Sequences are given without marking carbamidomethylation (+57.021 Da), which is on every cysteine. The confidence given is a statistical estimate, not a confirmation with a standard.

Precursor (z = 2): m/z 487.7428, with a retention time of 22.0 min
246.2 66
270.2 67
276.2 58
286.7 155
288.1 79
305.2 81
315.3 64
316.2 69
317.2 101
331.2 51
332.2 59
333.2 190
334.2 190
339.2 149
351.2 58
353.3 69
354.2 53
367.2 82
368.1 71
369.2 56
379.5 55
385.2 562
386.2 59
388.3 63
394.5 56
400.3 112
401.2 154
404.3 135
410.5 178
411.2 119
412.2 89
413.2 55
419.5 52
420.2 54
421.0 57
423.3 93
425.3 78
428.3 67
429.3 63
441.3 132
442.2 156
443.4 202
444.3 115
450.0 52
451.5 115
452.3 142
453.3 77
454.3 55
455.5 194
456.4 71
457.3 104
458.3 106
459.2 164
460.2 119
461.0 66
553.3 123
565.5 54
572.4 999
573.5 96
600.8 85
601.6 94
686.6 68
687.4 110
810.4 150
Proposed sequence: ESADPASAVK
Probability: 99%
Close rivals: none in contention
Molecular formula: C40H67N11O17; Theoretical neutral mass: 973.4716 Da; Error: -0.6 ppm; Stretches of unproven order: S2-A3, P5-A6, V9-K10
Fragment ions:
246.2 66 y2
270.2 67 b3-H2O
276.2 58 unknown
286.7 155 y6++
288.1 79 b3
305.2 81 unknown
315.3 64 unknown
316.2 69 unknown
317.2 101 y3
331.2 51 unknown
332.2 59 unknown
333.2 190 unknown
334.2 190 unknown
339.2 149 unknown
351.2 58 unknown
353.3 69 unknown
354.2 53 unknown
367.2 82 unknown
368.1 71 unknown
369.2 56 unknown
379.5 55 unknown
385.2 562 b4-H2O
386.2 59 unknown
388.3 63 unknown
394.5 56 unknown
400.3 112 unknown
401.2 154 unknown
404.3 135 y4
410.5 178 unknown
411.2 119 unknown
412.2 89 unknown
413.2 55 unknown
419.5 52 unknown
420.2 54 unknown
421.0 57 unknown
423.3 93 y9++
425.3 78 unknown
428.3 67 unknown
429.3 63 unknown
441.3 132 unknown
442.2 156 unknown
443.4 202 unknown
444.3 115 unknown
450.0 52 unknown
451.5 115 unknown
452.3 142 unknown
453.3 77 unknown
454.3 55 unknown
455.5 194 unknown
456.4 71 unknown
457.3 104 y5-H2O
458.3 106 y5-NH3
459.2 164 unknown
460.2 119 unknown
461.0 66 unknown
553.3 123 b6-H2O
565.5 54 unknown
572.4 999 y6
573.5 96 y6 M+1
600.8 85 unknown
601.6 94 unknown
686.6 68 unknown
687.4 110 y7
810.4 150 b9-H2O

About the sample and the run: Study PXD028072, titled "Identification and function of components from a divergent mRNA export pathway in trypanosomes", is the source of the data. Species sampled: Trypanosoma cruzi Dm28c. Sample details: strain: Dm28c; genotype: wild type. Cleaved with trypsin. MS instrument: LTQ Orbitrap XL ETD. Fragment m/z values are accurate only to about 0.5.